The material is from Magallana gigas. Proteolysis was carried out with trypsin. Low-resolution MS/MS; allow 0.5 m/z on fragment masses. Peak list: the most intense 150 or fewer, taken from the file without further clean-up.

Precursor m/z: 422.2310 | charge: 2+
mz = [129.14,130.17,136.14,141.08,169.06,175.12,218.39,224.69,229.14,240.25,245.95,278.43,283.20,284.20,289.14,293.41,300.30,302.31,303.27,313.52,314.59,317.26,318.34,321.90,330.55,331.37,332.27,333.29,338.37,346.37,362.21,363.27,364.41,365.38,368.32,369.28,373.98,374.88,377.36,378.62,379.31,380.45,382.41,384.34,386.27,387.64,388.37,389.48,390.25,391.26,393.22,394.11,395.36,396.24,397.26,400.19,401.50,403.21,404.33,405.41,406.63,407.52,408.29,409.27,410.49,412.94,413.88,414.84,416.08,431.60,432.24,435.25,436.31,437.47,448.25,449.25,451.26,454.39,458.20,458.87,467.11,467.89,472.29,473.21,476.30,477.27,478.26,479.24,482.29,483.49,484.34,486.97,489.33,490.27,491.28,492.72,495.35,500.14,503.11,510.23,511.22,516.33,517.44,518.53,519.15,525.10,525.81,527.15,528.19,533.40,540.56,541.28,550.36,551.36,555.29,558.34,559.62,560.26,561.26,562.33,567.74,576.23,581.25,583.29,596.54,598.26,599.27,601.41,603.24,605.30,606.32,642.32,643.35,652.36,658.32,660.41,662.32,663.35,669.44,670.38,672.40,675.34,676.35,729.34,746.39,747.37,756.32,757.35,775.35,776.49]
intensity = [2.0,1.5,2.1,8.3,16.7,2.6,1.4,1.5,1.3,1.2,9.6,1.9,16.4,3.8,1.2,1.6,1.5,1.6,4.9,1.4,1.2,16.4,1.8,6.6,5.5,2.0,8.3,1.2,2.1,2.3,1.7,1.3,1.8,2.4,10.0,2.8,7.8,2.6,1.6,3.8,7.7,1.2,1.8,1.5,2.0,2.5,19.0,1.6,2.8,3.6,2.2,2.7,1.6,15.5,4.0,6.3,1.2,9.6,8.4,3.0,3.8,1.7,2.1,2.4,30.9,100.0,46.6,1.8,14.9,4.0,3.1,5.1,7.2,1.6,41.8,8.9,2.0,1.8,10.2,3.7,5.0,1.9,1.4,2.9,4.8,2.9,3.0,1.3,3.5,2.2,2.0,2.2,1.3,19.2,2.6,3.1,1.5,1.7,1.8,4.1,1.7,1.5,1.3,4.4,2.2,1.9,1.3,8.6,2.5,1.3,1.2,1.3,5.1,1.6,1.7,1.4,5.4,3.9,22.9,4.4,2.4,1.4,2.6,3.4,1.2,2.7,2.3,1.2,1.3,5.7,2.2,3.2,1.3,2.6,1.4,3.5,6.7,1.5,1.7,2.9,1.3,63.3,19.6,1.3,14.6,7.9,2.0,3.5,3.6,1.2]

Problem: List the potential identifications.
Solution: PANLMAAR - 0.99

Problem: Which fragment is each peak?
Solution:
  412.94 precursor-H2O++
  675.34 y6
  448.25 y4
  561.26 y5
  676.35 y6 isotope
  169.06 b2
  283.20 b3
  317.26 y3
  396.24 b4
  746.39 y7
  449.25 y4 isotope
  527.15 b5
  141.08 a2
  747.37 y7 isotope
  562.33 y5 isotope
  510.23 b5-NH3
  397.26 b4 isotope
  598.26 b6
  581.25 b6-NH3
  175.12 y1
  528.19 b5 isotope
  511.22 b5-NH3 isotope

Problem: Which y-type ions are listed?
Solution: y1, y3, y4, y5, y6 and y7.

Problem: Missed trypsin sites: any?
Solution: No missed cleavages.